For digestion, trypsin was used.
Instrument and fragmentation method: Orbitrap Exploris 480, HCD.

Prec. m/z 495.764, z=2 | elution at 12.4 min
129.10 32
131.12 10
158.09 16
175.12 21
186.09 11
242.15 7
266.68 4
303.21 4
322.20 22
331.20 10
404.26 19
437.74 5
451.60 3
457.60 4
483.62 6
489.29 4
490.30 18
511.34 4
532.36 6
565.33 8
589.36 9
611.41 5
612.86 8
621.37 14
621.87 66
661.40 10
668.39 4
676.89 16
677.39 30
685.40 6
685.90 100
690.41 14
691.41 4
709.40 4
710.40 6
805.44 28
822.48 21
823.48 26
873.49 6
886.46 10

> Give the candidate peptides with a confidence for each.
* NADTVTITR | 0.99

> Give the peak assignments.
- 158.09: a2
- 175.12: y1
- 186.09: b2
- 490.30: y4
- 589.36: y5
- 690.41: y6
- 805.44: y7
Probable second peptide in the scan: IQLRVPDEKTKR [z=3] - b2 242.15, y2 303.21, y3 404.26, b4 511.34, y4 532.36, y5 661.40, b7 822.48